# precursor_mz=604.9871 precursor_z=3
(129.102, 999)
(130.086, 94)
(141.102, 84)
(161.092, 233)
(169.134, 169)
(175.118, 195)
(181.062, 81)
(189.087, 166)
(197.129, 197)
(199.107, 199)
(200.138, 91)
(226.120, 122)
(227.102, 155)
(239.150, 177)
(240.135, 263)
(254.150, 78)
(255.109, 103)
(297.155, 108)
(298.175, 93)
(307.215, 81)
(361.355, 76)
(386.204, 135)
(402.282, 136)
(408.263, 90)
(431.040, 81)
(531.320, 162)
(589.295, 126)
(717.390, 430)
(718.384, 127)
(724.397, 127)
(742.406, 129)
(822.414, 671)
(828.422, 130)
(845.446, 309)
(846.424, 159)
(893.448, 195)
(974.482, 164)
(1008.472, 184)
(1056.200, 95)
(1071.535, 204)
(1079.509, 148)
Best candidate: TSQKPVTPEQGEEVRK
Match probability: 90%
PTMs: none | Molecular formula: C76H129N23O28 | Precursor error: +1.0 ppm | Explained intensity: 45% | Bonds covered: 7 of 15 | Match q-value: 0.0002 | Order not shown by the fragments: T1-S2, Q3-T7, G11-E12, V14-K16
Fragment ions:
(129.102, 999) <y1-H2O>
(130.086, 94) <y1-NH3>
(141.102, 84) <none>
(161.092, 233) <a2>
(169.134, 169) <none>
(175.118, 195) <none>
(181.062, 81) <none>
(189.087, 166) <b2>
(197.129, 197) <none>
(199.107, 199) <none>
(200.138, 91) <none>
(226.120, 122) <none>
(227.102, 155) <none>
(239.150, 177) <none>
(240.135, 263) <none>
(254.150, 78) <none>
(255.109, 103) <none>
(297.155, 108) <none>
(298.175, 93) <PVT internal>
(307.215, 81) <none>
(361.355, 76) <none>
(386.204, 135) <none>
(402.282, 136) <y3>
(408.263, 90) <none>
(431.040, 81) <none>
(531.320, 162) <y4>
(589.295, 126) <none>
(717.390, 430) <y6>
(718.384, 127) <none>
(724.397, 127) <b7-H2O>
(742.406, 129) <b7>
(822.414, 671) <none>
(828.422, 130) <y7-NH3>
(845.446, 309) <y7>
(846.424, 159) <none>
(893.448, 195) <none>
(974.482, 164) <y8>
(1008.472, 184) <none>
(1056.200, 95) <none>
(1071.535, 204) <y9>
(1079.509, 148) <none>
Another precursor seems to contribute: KADAPAGSYTAR/2 at m/z 604.31, with 175.118 y1; 200.138 b2; 386.204 b4; 893.448 y9; 1008.472 y10; 1079.509 y11

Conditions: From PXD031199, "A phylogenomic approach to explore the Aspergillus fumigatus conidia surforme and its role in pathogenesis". Recorded for this sample: material: conidial surface peptides (trypsin shaving); medium: potato dextrose agar. The proteins underwent trypsin digestion. The instrument was Q Exactive HF.